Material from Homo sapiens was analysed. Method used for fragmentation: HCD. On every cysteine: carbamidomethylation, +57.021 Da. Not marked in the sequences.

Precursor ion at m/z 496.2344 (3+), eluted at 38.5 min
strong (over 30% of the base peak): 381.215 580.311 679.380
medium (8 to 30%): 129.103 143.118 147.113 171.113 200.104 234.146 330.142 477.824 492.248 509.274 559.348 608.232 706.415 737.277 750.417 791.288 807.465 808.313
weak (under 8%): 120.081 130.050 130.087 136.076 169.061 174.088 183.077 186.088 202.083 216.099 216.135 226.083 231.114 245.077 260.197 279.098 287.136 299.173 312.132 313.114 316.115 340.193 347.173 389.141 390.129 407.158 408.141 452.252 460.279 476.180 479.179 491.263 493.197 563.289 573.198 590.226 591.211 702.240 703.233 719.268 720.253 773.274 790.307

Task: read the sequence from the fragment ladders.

A precursor at m/z 496.2344 with charge 3+ means a neutral mass of 1485.681 Da.

y series, C-terminal residue first, counted from water plus a proton (19.018):
y1 147.113: +128.095 = K
y2 234.146: +87.033 = S
y3 381.215: +147.069 = F
y4 509.274: +128.059 = Q
y5 580.311: +71.037 = A
y6 679.380: +99.069 = V
y7 750.417: +71.037 = A
What is left from the last y ion to MH+: 736.27 = a gap of unknown composition

Starting from a proton (1.007), the b series reads from the N-terminus:
b2 202.083: +201.076 = a gap (could be N + S, in either order)
b3 330.142: +128.059 = Q
b5 608.232: +278.090 = a gap (could be D + Y, or F + M, or M + M(+15.99), in either order)
b6 737.277: +129.045 = E
b7 808.313: +71.036 = A

Reading, N- to C-terminus: [201.076]Q[278.090]EAVAQFSK (unresolved stretches are given as masses).

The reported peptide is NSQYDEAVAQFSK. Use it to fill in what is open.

- NS: calculated 201.075, observed 201.076
- YD: calculated 278.090, observed 278.090
Its calculated mass is 1485.674 Da, and the precursor gives 1485.681.

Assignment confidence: confident
Explained peaks: imm F 120.081, y(1)-H2O 129.103, y(1)-NH3 130.087, imm Y 136.076, int. AV-CO 143.118, y(1) 147.113, int. AV 171.113, a(2) 174.088, int. AQ 200.104, b(2) 202.083, int. SQ 216.099, y(2)-H2O 216.135, y(2) 234.146, int. DE 245.077, int. YD 279.098, int. VAQ 299.173, b(3)-H2O 312.132, b(3)-NH3 313.114, int. DEA 316.115, b(3) 330.142, y(6)++ 340.193, int. AQF 347.173, y(3) 381.215, int. YDE-H2O 390.129, int. QYD 407.158, int. YDE 408.141, b(4)-NH3 476.180, int. YDEA 479.179, y(4)-H2O 491.263, y(4)-NH3 492.248, y(4) 509.274, y(5)-NH3 563.289, y(5) 580.311, b(5)-H2O 590.226, b(5)-NH3 591.211, b(5) 608.232, y(6) 679.380, b(6)-H2O 719.268, b(6)-NH3 720.253, b(6) 737.277, y(7) 750.417, b(7)-H2O 790.307, b(7)-NH3 791.288, b(7) 808.313